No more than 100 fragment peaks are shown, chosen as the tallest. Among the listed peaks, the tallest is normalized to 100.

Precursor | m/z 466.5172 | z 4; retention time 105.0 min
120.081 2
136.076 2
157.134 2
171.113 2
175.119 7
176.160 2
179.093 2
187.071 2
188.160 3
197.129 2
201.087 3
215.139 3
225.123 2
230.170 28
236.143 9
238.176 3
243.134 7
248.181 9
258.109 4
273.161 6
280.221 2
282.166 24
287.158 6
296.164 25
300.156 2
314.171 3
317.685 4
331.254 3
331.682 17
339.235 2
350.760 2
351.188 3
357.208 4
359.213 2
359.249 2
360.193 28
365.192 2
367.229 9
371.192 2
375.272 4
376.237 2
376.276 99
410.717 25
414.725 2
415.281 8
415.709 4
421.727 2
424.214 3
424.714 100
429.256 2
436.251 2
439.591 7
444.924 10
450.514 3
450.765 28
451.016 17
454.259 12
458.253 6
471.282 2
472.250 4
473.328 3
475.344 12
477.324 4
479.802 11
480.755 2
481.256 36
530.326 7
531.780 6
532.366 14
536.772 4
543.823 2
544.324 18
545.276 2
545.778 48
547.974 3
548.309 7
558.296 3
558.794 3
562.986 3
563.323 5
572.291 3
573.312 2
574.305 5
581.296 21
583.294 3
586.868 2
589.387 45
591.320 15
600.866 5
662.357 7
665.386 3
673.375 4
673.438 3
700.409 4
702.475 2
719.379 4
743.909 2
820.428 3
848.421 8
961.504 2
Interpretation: [TMT6plex]-HSHAGELEALGGVK[TMT6plex]
Est. probability: 0.99
Close rivals: n/a
Error: -1.0 ppm
Intensity explained: 66%
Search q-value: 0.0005
Protein match: Band 3 anion transport protein (SLC4A1, P02730)
Position in protein: 161-174
Species: Homo sapiens
Order taken from the database: none
Interpreted peaks: 376.28: y1; 475.34: y2; 238.18: y2²⁺; 532.37: y3; 589.39: y4; 702.48: y5; 367.23: b1; 454.26: b2; 591.32: b3; 296.16: b3²⁺; 662.36: b4; 331.68: b4²⁺; 719.38: b5; 360.19: b5²⁺; 848.42: b6; 424.71: b6²⁺; 961.50: b7; 481.26: b7²⁺; 545.78: b8²⁺; 581.30: b9²⁺; 359.25: y1-NH3; 436.25: b2-H2O; 573.31: b3-H2O; 287.16: b3-H2O²⁺; 351.19: b5-H2O²⁺; 415.71: b6-H2O²⁺; 472.25: b7-H2O²⁺; 536.77: b8-H2O²⁺; 572.29: b9-H2O²⁺; 339.24: a1; 563.32: a3; 820.43: a6; 171.11: internal-LG; 187.07: internal-GE; 201.09: internal-EA; 215.14: internal-EL-CO; 225.12: internal-EL-H2O; 243.13: internal-EL; 258.11: internal-AGE; 300.16: internal-GEL; 314.17: internal-LEA; 371.19: internal-AGEL; 230.17: tag ion

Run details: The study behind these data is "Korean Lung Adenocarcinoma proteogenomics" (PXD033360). The sample was obtained from Homo sapiens. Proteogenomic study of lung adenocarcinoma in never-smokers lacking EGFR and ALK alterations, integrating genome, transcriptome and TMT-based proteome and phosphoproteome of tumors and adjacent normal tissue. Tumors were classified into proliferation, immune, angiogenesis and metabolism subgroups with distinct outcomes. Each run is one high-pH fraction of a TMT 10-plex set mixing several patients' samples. The sample: material: lung tissue; clinical group: never-smoker lung adenocarcinoma without EGFR or ALK alteration; extract: tryptic peptides, high-pH reversed-phase fraction, global proteome; fraction: 10. Protease: trypsin. Run on Q Exactive, fragmented with HCD.